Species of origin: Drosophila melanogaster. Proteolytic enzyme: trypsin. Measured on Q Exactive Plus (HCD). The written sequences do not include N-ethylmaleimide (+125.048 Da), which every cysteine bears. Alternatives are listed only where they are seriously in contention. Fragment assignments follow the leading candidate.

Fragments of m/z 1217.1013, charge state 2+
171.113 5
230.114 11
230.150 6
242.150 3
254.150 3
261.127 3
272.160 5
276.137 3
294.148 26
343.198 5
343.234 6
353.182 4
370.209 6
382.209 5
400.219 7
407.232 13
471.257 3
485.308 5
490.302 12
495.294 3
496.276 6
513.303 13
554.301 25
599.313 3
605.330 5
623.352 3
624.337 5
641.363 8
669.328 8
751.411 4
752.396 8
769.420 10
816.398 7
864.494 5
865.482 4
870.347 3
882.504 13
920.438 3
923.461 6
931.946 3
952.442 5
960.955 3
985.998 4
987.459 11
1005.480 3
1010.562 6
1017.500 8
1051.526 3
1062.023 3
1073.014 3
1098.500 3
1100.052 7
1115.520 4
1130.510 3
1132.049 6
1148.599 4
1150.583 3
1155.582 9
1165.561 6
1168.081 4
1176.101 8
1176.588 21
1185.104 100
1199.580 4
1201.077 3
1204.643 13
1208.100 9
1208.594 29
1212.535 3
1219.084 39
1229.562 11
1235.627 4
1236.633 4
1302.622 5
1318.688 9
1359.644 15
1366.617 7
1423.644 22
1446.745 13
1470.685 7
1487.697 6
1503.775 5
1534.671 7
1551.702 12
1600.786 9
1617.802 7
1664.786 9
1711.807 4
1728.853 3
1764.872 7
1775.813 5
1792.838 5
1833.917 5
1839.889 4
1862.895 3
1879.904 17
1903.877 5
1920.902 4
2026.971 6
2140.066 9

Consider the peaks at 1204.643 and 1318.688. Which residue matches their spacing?
For a gap of 114.045, the match is asparagine (N), with residue mass 114.043.

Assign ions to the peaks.
y2 +M[+15.9949]K (294.148), y3 +L (407.232), y4 +F (554.301), y5 +D (669.328), y6 +F (816.398), y8 +GN (987.459), y9 +Q (1115.520), y10 +N (1229.562), y11 +H (1366.617), y12 +G (1423.644), y13 +Q (1551.702), y14 +L (1664.786), y15 +Q (1792.838), y16 +Q (1920.902), y16^2 (960.955), y17^2 +L (1017.500), y19^2 +TQ (1132.049), b2 +GI (171.113), b3 +T (272.160), b4 +Q (400.219), b5 +L (513.303), b6 +Q (641.363), b7 +Q (769.420), b8 +L (882.504), b9 +Q (1010.562), b11 +GH (1204.643), b12 +N (1318.688), b13 +Q (1446.745), b14 +G (1503.775), b15 +N (1617.802), b16 +F (1764.872), b17 +D (1879.904), b18 +F (2026.971), b19 +L (2140.066), y2-CH4SO (230.150), y2-H2O (276.137), y3-CH4SO (343.234), y4-CH4SO (490.302), y5-CH4SO (605.330), y6-CH4SO (752.396), y8-CH4SO (923.461), y9-CH4SO (1051.526), y9-NH3 (1098.500), y10-CH4SO (1165.561), y10-NH3 (1212.535), y11-CH4SO (1302.622), y12-CH4SO (1359.644), y13-CH4SO (1487.697), y13-NH3 (1534.671), y15-CH4SO (1728.853), y15-NH3 (1775.813), y16-NH3 (1903.877), y16-NH3^2 (952.442), y18-NH3^2 (1073.014), y19-CH4SO^2 (1100.052), b3-H2O (254.150), b4-H2O (382.209), b5-H2O (495.294), b5-NH3 (496.276), b6-H2O (623.352), b6-NH3 (624.337), b7-H2O (751.411), b8-H2O (864.494), b8-NH3 (865.482), b15-NH3 (1600.786), b17-NH3 (1862.895), b17-NH3^2 (931.946), b18-NH3^2 (1005.480), b19-NH3^2 (1062.023), a5 (485.308), prec-CH4SO^2 (1185.104), prec-H2O^2 (1208.100), prec-NH3^2 (1208.594), TQ internal (230.114), QL internal (242.150), LM[+15.9949] internal (261.127), ITQ internal (343.198), QLQ internal (370.209), TQLQ internal (471.257)

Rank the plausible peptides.
GITQLQQLQGHNQGNFDFLM[+15.9949]K
Certainty: firm, 99%

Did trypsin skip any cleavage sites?
None present.

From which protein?
Rabconnectin-3B, isoform A (Rbcn-3B, Q9W543), residues 658 to 678.

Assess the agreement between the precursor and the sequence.
Since the calculated m/z is 1217.1026, the error works out to -1.1 ppm.

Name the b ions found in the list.
b2, b3, b4, b5, b6, b7, b8, b9, b11, b12, b13, b14, b15, b16, b17, b18 and b19.